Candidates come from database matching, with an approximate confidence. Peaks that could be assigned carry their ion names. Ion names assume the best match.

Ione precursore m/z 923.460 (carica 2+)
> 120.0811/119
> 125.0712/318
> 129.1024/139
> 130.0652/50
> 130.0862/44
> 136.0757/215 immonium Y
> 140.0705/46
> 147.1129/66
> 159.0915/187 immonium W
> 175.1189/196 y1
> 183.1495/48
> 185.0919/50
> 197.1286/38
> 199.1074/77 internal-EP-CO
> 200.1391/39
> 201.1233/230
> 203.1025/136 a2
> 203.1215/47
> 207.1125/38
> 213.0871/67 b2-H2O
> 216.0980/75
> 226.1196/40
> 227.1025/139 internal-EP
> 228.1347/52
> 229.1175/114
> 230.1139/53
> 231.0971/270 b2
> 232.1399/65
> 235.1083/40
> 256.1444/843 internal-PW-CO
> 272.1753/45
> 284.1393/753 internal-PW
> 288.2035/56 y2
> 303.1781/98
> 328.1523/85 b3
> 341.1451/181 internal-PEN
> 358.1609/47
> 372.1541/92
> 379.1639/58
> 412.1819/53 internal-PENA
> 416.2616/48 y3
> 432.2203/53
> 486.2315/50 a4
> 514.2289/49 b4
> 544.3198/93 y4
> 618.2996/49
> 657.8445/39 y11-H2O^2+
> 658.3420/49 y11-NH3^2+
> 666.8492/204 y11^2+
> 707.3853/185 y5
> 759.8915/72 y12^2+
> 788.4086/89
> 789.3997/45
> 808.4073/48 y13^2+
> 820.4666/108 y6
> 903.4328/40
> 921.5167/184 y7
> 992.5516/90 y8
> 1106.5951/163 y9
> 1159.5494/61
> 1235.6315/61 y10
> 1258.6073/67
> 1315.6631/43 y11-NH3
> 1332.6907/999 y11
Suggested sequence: TEPWPENATLYQQLR (0.99)
Intensity explained: 70% | Bond coverage: 13 of 14 | From protein: Metaxin-2 (Mtx2, O88441) | Residues: 15-29 | Species: Mus musculus | Measured neutral mass: 1844.905 Da

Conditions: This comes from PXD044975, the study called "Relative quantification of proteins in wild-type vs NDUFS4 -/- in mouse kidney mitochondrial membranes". Biological source: Mus musculus. The sample: material: kidney mitochondrial membranes; genotype: wild type; health: healthy; time: age 4-5 weeks. Peptides were generated by digestion with trypsin. The mass spectrometer used was Q Exactive HF, with HCD as the fragmentation method.